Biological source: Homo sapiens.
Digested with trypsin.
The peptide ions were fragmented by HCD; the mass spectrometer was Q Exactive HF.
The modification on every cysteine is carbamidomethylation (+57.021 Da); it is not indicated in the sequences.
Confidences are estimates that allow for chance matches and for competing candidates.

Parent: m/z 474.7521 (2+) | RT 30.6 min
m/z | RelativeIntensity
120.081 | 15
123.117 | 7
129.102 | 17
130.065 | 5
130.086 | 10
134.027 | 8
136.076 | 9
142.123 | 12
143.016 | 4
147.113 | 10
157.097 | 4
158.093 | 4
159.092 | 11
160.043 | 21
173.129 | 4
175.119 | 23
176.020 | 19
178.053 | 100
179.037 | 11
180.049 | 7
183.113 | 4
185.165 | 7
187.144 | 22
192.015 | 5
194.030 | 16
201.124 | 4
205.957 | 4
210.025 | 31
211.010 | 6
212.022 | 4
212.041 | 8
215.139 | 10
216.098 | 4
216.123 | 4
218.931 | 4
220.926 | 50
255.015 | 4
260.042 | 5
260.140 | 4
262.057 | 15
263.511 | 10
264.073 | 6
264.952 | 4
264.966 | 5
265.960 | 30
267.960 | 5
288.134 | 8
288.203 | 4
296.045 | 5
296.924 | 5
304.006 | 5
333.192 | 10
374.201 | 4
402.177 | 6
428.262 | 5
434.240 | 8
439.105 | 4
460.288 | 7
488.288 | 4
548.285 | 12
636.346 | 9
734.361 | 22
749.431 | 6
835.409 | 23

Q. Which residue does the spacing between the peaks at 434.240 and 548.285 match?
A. Peak-to-peak difference 114.045; matches asparagine (N), residue mass 114.043.

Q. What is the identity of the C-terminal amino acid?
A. Lysine [K].

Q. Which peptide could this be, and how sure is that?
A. {"ITWNTWK": "99%"}

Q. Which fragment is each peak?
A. 147.11 y1; 333.19 y2; 434.24 y3; 548.29 y4; 734.36 y5; 835.41 y6; 215.14 b2; 129.10 y1-H2O; 130.09 y1-NH3; 187.14 a2; 159.09 immonium W

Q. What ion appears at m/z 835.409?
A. The peak at m/z 835.409 belongs to y6, i.e. the last 6 residues (TWNTWK), charge 1+.